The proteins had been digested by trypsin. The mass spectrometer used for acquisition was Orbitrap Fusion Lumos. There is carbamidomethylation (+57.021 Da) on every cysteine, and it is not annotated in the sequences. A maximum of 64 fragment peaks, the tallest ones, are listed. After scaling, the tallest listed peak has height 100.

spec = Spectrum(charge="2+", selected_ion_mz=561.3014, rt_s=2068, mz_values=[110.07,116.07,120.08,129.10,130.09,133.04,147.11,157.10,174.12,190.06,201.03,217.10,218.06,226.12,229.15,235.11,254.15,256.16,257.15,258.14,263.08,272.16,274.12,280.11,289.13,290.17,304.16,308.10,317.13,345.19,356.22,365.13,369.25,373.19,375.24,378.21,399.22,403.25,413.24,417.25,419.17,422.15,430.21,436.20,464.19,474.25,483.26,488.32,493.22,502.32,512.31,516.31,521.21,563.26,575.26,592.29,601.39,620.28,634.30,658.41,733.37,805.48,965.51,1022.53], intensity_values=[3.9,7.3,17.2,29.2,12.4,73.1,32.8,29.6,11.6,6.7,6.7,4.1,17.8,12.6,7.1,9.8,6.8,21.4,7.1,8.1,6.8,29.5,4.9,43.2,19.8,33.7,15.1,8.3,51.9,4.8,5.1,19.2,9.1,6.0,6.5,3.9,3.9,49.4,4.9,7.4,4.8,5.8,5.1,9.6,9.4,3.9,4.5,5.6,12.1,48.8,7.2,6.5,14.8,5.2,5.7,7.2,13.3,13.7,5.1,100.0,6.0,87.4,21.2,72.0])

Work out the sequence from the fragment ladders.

With m/z 561.3014 and charge 2+, the precursor has a neutral mass of 1120.588 Da.

With water plus a proton (19.018) as the starting point, the y ladder from the C-terminus reads:
y1 147.11: +128.09 = K
y2 290.17: +143.06 = E(+14.02)
y3 403.25: +113.08 = L/I
y4 502.32: +99.07 = V
y5 601.39: +99.07 = V
y6 658.41: +57.02 = G
y7 805.48: +147.07 = F
y8 965.51: +160.03 = C(+57.02)
y9 1022.53: +57.02 = G
MH+ minus the last y ion: 99.07 = V

b series, read from the N-terminus, beginning at a proton (1.007):
b 157.10: +156.09 = tentatively R, or G + V, order unknown
b 317.13: +160.03 = C(+57.02)
b 464.19: +147.06 = F
b 521.21: +57.02 = G
b 620.28: +99.07 = V

Peptide match VGCFGVVLE(me)K; calc. mass 1120.595 Da. Caveat: nothing in these steps tells L from I.

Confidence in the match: 90%
Assignments: 120.08 is imm. F | 129.10 is a2 | 130.09 is y1-NH3 | 133.04 is imm. C(cam) | 147.11 is y1 | 157.10 is b2 | 190.06 is int GC-CO | 218.06 is int GC | 229.15 is int LE(me)-CO | 256.16 is int GVV | 257.15 is int LE(me) | 272.16 is y2-H2O | 280.11 is int CF-CO | 289.13 is a3 | 290.17 is y2 | 304.16 is int FGV | 308.10 is int CF | 317.13 is b3 | 356.22 is int VLE(me) | 365.13 is int GCF | 369.25 is int GVVL | 403.25 is y3 | 422.15 is int GCFG | 436.20 is a4 | 464.19 is b4 | 474.25 is y8-H2O(2+) | 483.26 is y8(2+) | 493.22 is a5 | 502.32 is y4 | 521.21 is b5 | 592.29 is a6 | 601.39 is y5 | 620.28 is b6 | 658.41 is y6 | 805.48 is y7 | 965.51 is y8 | 1022.53 is y9